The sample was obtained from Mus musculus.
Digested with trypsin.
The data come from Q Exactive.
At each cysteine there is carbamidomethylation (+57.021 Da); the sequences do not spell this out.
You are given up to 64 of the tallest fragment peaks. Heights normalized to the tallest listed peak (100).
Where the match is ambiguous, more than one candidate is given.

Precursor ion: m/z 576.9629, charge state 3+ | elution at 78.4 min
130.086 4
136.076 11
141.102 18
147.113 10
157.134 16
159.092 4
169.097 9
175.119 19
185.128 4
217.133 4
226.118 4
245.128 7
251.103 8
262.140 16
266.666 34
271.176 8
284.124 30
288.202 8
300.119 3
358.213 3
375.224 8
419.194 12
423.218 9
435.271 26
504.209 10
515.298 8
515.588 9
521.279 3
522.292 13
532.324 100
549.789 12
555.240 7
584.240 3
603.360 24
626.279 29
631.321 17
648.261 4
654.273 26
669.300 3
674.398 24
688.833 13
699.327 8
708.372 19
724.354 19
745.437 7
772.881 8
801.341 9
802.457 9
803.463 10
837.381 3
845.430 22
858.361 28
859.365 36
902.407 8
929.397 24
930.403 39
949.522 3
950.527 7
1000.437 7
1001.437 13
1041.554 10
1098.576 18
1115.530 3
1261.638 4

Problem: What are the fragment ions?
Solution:
130.086	y1-NH3
136.076	imm. Y
147.113	y1
157.134	a2
159.092	imm. W
185.128	b2
262.140	y2
284.124	internal-PAD
375.224	y3
423.218	y6(2+)
504.209	internal-PADYG
515.588	y13(3+)
521.279	y8(2+)
522.292	y4
549.789	y9(2+)
688.833	y11(2+)
708.372	y5
724.354	y12(2+)
772.881	y13(2+)
845.430	y6
1041.554	y8
1098.576	y9
1261.638	y10

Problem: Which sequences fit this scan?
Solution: IAPADYGPVHWFLDK
Confidence: secure